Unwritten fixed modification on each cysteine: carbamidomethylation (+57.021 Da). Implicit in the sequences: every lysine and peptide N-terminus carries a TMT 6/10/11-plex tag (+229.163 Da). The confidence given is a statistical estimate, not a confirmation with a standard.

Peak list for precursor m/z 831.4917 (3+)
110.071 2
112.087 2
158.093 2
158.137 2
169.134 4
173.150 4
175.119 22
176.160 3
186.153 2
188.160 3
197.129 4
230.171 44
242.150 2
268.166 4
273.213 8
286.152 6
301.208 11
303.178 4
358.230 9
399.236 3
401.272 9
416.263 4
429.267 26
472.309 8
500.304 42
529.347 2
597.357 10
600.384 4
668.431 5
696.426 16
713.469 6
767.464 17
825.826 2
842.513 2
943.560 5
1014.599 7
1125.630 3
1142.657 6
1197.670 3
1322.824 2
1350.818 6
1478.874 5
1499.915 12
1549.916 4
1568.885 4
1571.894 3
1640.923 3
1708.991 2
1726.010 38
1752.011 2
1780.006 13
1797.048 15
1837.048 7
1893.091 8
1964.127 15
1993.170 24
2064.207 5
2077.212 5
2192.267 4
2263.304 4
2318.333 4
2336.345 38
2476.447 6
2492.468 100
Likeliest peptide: AGAAPVAPEKQATELALLQR (confidence 99%)
Modified residues: only the fixed ones
Calculated mass: 2491.4528 Da
Share of listed intensity explained: 86%
Bond coverage: 18 of 19
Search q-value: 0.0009
Taxon: Homo sapiens
Labelled peaks:
112.087,imm. R-NH3
158.093,y1-NH3
169.134,int PV-CO
175.119,y1
197.129,int PV
230.171,intact tag
242.150,int LQ
268.166,int APV
273.213,a1
286.152,y2-NH3
301.208,b1
303.178,y2
358.230,b2
399.236,y3-NH3
401.272,a3
416.263,y3
429.267,b3
472.309,a4
500.304,b4
529.347,y4
597.357,b5
600.384,y5
668.431,a6
696.426,b6
713.469,y6
767.464,b7
825.826,precursor-NH3+++
842.513,y7
943.560,y8
1014.599,y9
1125.630,y10-NH3
1142.657,y10
1322.824,a10
1350.818,b10
1478.874,b11
1499.915,y11
1549.916,b12
1708.991,y13-NH3
1726.010,y13
1752.011,a14
1780.006,b14
1797.048,y14
1893.091,b15
1964.127,b16
1993.170,y16
2064.207,y17
2077.212,b17
2192.267,y19
2492.468,precursor

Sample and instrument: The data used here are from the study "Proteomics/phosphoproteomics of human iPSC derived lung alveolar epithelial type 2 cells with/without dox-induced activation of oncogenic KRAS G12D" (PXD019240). The sample under study is from Homo sapiens. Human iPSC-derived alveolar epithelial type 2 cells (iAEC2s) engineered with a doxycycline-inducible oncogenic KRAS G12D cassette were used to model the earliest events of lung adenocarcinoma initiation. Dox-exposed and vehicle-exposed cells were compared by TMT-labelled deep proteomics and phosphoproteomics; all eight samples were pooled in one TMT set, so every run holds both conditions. Protein cleavage by trypsin. Instrument | Q Exactive HF-X. The software merged each recognised isotope cluster into one peak at charge 1.